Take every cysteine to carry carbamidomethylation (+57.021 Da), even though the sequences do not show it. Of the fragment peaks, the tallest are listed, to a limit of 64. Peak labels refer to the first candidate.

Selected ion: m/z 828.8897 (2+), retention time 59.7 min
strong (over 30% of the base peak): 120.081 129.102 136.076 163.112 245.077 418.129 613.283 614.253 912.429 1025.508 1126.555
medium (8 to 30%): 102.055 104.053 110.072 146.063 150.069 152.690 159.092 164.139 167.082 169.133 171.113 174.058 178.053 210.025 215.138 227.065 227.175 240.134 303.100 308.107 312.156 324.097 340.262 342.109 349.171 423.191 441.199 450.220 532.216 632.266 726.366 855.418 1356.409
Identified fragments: {"imm(E)": 102.055, "imm(M)": 104.053, "y1-H2O+": 129.102, "imm(Y)": 136.076, "a1+": 146.063, "internal-IG": 171.113, "b1+": 174.058, "internal-LT": 215.138, "internal-ED-H2O": 227.065, "internal-ED": 245.077, "b2+": 303.100, "y3+": 349.171, "b3+": 418.129, "y4+": 450.220, "y5+": 613.283, "b5-H2O+": 614.253, "b5+": 632.266, "y6+": 726.366, "y7+": 855.418, "y8+": 912.429, "y9+": 1025.508, "y10+": 1126.555}
Proposed peptides: {"(ac)-MEDLTIGEIYTSDK": 0.99}
Chemical formula: C71H113N15O28S
Share of listed intensity explained: 61%
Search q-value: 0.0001
Order taken from the database: S12-K14

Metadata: The digesting enzyme was trypsin. The instrument in this experiment was Q Exactive; ions were fragmented by HCD.